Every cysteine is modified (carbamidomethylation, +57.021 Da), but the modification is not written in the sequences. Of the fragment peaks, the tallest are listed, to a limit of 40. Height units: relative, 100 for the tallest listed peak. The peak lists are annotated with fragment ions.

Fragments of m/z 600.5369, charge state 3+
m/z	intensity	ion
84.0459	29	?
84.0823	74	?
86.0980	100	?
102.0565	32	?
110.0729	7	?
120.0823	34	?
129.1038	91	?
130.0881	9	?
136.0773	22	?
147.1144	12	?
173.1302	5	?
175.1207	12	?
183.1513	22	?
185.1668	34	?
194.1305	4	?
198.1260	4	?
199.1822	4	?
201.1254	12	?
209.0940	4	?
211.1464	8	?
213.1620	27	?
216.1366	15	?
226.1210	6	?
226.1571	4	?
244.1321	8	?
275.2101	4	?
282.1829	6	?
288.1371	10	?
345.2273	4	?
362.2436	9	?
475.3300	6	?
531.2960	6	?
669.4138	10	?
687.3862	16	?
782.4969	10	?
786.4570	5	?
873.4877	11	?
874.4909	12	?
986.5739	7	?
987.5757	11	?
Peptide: unknown

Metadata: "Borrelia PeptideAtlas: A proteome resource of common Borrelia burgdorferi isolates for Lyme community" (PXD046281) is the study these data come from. Biological source: Borreliella burgdorferi. Sample conditions: strain: B31; time: stationary phase; method: Q Exactive.